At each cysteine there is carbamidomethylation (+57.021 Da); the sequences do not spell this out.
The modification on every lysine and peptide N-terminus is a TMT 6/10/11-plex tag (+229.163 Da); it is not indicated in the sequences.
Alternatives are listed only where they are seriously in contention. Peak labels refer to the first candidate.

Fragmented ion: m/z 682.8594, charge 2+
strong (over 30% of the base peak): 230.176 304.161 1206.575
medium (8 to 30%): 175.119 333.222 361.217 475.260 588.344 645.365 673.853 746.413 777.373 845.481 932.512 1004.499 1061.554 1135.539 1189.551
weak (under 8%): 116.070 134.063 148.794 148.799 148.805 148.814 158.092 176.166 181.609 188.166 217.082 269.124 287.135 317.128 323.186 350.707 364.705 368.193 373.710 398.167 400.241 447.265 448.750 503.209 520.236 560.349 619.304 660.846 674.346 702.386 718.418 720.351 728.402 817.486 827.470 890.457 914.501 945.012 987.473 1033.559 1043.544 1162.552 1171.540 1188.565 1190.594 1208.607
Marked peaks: 175.119 (y1); 304.161 (y2); 520.236 (y4); 619.304 (y5); 720.351 (y6); 777.373 (y7); 890.457 (y8); 1004.499 (y9); 361.217 (b1); 475.260 (b2); 588.344 (b3); 645.365 (b4); 746.413 (b5); 845.481 (b6); 932.512 (b7); 1061.554 (b8); 1190.594 (b9); 158.092 (y1-NH3); 287.135 (y2-NH3); 503.209 (y4-NH3); 987.473 (y9-NH3); 728.402 (b5-H2O); 827.470 (b6-H2O); 914.501 (b7-H2O); 1043.544 (b8-H2O); 333.222 (a1); 447.265 (a2); 560.349 (a3); 718.418 (a5); 817.486 (a6); 1033.559 (a8); 673.853 (prec-H2O 2+); 674.346 (prec-NH3 2+); 217.082 (internal SE)
Sequence: MNLGTVSEER
Probability: 0.99
Other contenders: none
Modified residues: only the fixed ones; Monoisotopic mass: 1363.6969 Da; Matched intensity: 58%; Cleavages seen: 9 of 9; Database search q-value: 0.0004; Protein: Aerobic respiration control protein ArcA (arcA, P0A9Q3); Taxon: Escherichia coli; Neutral mass: 1363.704 Da; Peptide ends: one end was not made by the enzyme

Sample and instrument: The sample derives from Escherichia coli. Experimental condition: strain: DH5-alpha; material: cell lysate digest; medium: LB broth. Proteolytic enzyme: trypsin. MS instrument: Orbitrap Fusion | fragmentation: HCD.